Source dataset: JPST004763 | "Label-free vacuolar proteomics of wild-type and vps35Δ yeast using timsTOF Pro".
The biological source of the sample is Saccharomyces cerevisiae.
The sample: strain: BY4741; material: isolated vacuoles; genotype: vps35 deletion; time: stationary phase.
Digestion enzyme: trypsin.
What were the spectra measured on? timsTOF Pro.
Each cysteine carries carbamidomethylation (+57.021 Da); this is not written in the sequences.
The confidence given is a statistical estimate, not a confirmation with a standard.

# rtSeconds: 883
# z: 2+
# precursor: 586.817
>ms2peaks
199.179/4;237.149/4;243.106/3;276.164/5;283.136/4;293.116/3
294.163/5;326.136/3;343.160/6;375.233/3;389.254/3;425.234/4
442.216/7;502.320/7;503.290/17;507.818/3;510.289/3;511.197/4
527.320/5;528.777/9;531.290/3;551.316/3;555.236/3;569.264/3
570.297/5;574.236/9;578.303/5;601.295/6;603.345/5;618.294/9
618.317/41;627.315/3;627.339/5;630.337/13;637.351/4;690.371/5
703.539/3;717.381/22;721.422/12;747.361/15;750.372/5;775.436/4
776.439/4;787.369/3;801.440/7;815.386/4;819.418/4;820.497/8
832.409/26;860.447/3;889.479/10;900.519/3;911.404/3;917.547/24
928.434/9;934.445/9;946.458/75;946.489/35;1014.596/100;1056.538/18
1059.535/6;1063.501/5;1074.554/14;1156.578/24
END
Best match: LLNDVDNLTR
Confidence in the match: secure
Could also be: nothing close
Mods: none; Explained intensity: 33%; Backbone bonds with an ion: 7 of 9; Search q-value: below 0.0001; Protein match: Rho-type GTPase-activating protein 2 (RGA2, Q06407)
Peak annotations: [(276.16, "y2"), (503.29, "y4"), (618.32, "y5"), (717.38, "y6"), (832.41, "y7"), (946.46, "y8"), (1059.54, "y9"), (601.30, "y5-NH3"), (815.39, "y7-NH3"), (928.43, "y8-H2O"), (199.18, "a2"), (578.30, "parent-NH3^2+"), (343.16, "int(LND)")]
Likely also present: VQGNCIEILK (2+), giving y4 502.32, y6 775.44, y7 889.48, y9 1074.55